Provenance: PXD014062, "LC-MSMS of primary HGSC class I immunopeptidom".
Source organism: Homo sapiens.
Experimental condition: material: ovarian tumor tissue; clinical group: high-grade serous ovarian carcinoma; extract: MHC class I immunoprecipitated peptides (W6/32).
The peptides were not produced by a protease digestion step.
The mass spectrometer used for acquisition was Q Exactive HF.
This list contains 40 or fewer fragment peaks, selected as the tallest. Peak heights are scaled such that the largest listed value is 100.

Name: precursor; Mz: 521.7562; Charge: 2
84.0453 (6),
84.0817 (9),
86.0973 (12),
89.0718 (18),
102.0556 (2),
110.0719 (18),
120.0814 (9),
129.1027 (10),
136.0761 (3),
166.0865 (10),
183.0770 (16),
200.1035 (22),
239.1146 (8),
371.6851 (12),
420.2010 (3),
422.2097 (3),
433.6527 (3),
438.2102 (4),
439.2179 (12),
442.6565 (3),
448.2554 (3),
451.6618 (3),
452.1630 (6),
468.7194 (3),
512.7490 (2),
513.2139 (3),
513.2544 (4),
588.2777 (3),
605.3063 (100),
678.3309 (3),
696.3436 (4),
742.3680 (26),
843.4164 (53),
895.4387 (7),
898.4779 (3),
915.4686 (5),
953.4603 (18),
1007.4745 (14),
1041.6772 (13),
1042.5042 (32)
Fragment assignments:
m/z 84.0453: imm(Q-NH3)
m/z 110.0719: imm(H)
m/z 120.0814: imm(F)
m/z 166.0865: y1
m/z 183.0770: b2-NH3
m/z 200.1035: b2
m/z 239.1146: int. TH
m/z 371.6851: y6++
m/z 420.2010: b4-H2O
m/z 422.2097: y7++
m/z 438.2102: b4
m/z 439.2179: b8++
m/z 512.7490: parent-H2O++
m/z 588.2777: y5-NH3
m/z 605.3063: y5
m/z 742.3680: y6
m/z 843.4164: y7
m/z 953.4603: y8-H2O
m/z 1042.5042: parent
Possible sequences: {"AQTHPRADF": 0.98}
PTMs: none
Chemical formula: C45H67N15O14
Calculated monoisotopic mass: 1041.4992 Da
Intensity explained: 73%
Cleavages seen: 4 of 8
Taxon: Homo sapiens
Precursor neutral mass: 1041.498 Da
Order taken from the database: A1-Q2, P5-D8